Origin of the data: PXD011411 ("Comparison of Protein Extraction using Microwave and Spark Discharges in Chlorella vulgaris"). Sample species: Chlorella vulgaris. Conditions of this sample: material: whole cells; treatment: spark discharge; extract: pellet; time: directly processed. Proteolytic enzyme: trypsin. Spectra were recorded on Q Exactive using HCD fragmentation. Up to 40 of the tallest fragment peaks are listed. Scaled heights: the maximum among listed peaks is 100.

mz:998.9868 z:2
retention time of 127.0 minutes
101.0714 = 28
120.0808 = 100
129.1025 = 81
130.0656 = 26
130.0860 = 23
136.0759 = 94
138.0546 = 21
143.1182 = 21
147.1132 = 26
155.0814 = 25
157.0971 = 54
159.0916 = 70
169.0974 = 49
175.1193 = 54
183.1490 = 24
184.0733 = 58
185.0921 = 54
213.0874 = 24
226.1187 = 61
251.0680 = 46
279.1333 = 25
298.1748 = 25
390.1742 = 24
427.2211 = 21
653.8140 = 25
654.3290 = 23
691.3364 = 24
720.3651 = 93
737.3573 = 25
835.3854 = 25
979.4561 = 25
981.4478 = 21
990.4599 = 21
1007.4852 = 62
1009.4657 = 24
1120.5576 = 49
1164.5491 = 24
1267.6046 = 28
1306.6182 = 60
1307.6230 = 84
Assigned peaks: 120.08 -> imm F, 157.10 -> a2, 185.09 -> b2, 298.17 -> b3, 390.17 -> y4-H2O, 427.22 -> b4, 653.81 -> b12^2+, 691.34 -> y7, 990.46 -> parent-NH3^2+, 1007.49 -> b9, 1120.56 -> b10, 1306.62 -> b12, 1307.62 -> b12 M+1
Top candidate: SPLENLSEHLADPSVANGF (confidence 80%)
Observed mass: 1995.959 Da